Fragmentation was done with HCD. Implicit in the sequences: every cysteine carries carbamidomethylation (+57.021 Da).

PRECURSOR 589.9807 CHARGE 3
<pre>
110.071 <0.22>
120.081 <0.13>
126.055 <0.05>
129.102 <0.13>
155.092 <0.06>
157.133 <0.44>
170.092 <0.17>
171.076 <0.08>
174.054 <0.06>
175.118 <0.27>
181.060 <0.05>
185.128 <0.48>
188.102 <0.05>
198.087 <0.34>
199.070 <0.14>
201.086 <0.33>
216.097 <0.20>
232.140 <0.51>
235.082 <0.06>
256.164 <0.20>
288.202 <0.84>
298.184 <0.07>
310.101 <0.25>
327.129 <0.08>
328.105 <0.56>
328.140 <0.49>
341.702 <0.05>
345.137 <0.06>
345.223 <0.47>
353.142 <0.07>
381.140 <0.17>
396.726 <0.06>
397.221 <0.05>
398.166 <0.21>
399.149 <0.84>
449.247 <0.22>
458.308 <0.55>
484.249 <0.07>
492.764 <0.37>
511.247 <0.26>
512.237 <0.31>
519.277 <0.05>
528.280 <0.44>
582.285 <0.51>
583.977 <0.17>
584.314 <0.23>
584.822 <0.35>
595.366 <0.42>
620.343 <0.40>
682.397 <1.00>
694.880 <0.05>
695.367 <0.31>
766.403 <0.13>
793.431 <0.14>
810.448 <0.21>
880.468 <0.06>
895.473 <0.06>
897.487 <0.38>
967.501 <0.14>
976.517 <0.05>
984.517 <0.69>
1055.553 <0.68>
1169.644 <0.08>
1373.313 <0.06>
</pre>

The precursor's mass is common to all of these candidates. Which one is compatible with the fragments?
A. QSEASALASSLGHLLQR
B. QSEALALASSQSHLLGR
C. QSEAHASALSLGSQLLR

B, peptide QSEALALASSQSHLLGR. b and y ions that find a matching peak: 3 for A, 19 for B and 4 for C.

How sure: 0.99
Labelled peaks: [(682.397, "y6"), (399.149, "b4-NH3"), (984.517, "y9"), (1055.553, "y10"), (458.308, "y4"), (582.285, "b6-H2O"), (232.140, "y2"), (185.128, "int. AL"), (345.223, "y3"), (157.133, "int. AL-CO"), (528.280, "y10(2+)"), (595.366, "y5"), (620.343, "y12(2+)"), (897.487, "y8"), (492.764, "y9(2+)"), (584.822, "y11(2+)"), (198.087, "b2-H2O"), (201.086, "int. EA"), (695.367, "b7-H2O"), (512.237, "b5-NH3"), (175.118, "y1"), (511.247, "b5-H2O"), (584.314, "precursor-H2O(3+) M+1"), (449.247, "y8(2+)"), (110.071, "imm H"), (398.166, "b4-H2O"), (810.448, "y7"), (256.164, "int. ALA"), (216.097, "b2"), (583.977, "precursor-H2O(3+)"), (199.070, "b2-NH3"), (967.501, "y9-NH3"), (793.431, "y7-NH3"), (766.403, "b8-H2O"), (327.129, "b3-H2O"), (298.184, "y5(2+)"), (484.249, "y9-NH3(2+)"), (345.137, "b3"), (396.726, "y7-H2O(2+)"), (880.468, "y8-NH3"), (519.277, "y10-H2O(2+)"), (341.702, "y6(2+)"), (188.102, "a2"), (397.221, "y7-NH3(2+)")]